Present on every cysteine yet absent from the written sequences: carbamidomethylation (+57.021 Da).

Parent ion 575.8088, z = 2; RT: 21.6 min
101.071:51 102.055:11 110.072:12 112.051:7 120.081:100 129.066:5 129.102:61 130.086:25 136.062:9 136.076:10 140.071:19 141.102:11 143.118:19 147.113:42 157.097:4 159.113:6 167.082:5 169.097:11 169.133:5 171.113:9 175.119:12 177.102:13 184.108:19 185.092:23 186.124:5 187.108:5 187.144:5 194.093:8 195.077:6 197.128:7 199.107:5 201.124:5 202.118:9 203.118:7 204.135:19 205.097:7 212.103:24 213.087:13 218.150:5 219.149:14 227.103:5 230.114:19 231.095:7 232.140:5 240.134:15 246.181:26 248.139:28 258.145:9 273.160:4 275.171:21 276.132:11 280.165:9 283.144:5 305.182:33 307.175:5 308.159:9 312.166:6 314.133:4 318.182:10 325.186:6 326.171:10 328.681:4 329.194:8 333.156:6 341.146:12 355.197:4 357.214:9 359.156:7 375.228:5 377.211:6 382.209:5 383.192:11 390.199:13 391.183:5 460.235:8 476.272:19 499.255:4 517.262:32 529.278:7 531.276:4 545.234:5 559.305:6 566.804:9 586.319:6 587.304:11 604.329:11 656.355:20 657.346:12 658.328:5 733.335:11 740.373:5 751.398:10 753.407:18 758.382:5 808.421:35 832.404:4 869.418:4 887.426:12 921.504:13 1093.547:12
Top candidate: QTLGFQTEVK - 0.99
Mods: none
Monoisotopic mass: 1149.6030 Da
Explained intensity: 54%
Backbone bonds with an ion: 8 of 9
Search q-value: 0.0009
Measured neutral mass: 1149.603 Da
Residues the ladder does not order: Q1-T2
Labelled peaks:
m/z 101.071: a1
m/z 102.055: immonium E
m/z 120.081: immonium F
m/z 129.102: y1-18
m/z 130.086: y1-17
m/z 143.118: int. LG-28
m/z 147.113: y1
m/z 171.113: int. LG
m/z 177.102: int. GF-28
m/z 202.118: a2
m/z 205.097: int. GF
m/z 212.103: b2-18
m/z 213.087: b2-17
m/z 230.114: b2
m/z 246.181: y2
m/z 248.139: int. FQ-28
m/z 276.132: int. FQ
m/z 318.182: int. LGF
m/z 325.186: b3-18
m/z 326.171: b3-17
m/z 333.156: int. GFQ
m/z 341.146: int. QTE-18
m/z 357.214: y3-18
m/z 359.156: int. QTE
m/z 375.228: y3
m/z 382.209: b4-18
m/z 383.192: b4-17
m/z 476.272: y4
m/z 529.278: b5-18
m/z 566.804: parent-18^2+
m/z 586.319: y5-18
m/z 587.304: y5-17
m/z 604.329: y5
m/z 751.398: y6
m/z 758.382: b7-18
m/z 808.421: y7
m/z 887.426: b8-18
m/z 921.504: y8

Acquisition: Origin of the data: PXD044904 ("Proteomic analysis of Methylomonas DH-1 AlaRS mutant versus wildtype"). The sample analysed here came from Methylomonas sp. Conditions of this sample: strain: DH-1; material: cells; medium: nitrate mineral salts medium with 20% methane. Peptides were produced with trypsin as the protease. Spectra were acquired by HCD fragmentation; the instrument was Q Exactive Plus.